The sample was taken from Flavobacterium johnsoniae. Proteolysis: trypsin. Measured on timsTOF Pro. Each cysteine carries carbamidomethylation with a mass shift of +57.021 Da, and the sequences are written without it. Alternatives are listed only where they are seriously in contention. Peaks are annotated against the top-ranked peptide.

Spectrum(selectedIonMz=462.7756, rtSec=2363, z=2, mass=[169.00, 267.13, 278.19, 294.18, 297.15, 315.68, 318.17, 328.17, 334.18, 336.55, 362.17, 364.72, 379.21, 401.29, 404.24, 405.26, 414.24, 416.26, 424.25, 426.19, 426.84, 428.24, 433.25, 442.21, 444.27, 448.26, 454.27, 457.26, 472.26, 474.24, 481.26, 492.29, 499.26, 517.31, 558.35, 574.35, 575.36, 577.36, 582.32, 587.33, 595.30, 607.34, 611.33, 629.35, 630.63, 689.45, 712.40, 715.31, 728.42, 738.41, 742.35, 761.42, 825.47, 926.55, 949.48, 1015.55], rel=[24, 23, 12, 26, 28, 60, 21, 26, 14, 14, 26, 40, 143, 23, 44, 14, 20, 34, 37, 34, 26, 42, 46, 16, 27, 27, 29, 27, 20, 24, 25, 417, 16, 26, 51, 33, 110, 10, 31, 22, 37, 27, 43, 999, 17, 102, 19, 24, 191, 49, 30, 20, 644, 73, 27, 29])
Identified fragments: 278.19 is b3-H2O; 364.72 is y6(2+); 379.21 is y3; 405.26 is a4; 433.25 is b4; 454.27 is parent-NH3(2+); 492.29 is y4; 629.35 is y5; 728.42 is y6; 825.47 is y7
Peptide call: VPVHLFGR (secure, 99%)
Mods: none | Monoisotopic mass: 923.5341 Da | Error: +2.7 ppm | Matched intensity: 63% | Precursor neutral mass: 923.537 Da | Termini: one end was not made by the enzyme